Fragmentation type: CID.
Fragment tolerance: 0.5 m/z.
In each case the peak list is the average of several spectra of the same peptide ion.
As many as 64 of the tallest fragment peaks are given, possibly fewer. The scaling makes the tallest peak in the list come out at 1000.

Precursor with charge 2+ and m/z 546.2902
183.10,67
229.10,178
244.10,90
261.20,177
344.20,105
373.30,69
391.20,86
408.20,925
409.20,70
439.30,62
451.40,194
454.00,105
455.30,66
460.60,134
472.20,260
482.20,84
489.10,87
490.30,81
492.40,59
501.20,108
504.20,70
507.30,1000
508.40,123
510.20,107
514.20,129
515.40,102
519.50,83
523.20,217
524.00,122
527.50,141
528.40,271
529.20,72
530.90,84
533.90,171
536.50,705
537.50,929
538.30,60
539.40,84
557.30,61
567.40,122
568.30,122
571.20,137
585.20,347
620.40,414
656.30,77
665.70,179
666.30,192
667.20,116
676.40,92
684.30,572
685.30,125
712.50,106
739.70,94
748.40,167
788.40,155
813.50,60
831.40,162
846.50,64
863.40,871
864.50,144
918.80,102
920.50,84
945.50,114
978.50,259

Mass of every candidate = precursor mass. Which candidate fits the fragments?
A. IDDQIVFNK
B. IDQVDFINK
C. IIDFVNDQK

(A)

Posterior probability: 99%
Marked peaks: 229.10 -> b2, 244.10 -> y2-17, 261.20 -> y2, 344.20 -> b3, 391.20 -> y3-17, 408.20 -> y3, 409.20 -> y3 isotope, 455.30 -> b4-17, 472.20 -> b4, 507.30 -> y4, 508.40 -> y4 isotope, 537.50 -> precursor-18^2+, 557.30 -> a5, 585.20 -> b5, 620.40 -> y5, 656.30 -> a6, 666.30 -> b6-18, 684.30 -> b6, 685.30 -> b6 isotope, 748.40 -> y6, 813.50 -> b7-18, 831.40 -> b7, 846.50 -> y7-17, 863.40 -> y7, 864.50 -> y7 isotope, 945.50 -> b8, 978.50 -> y8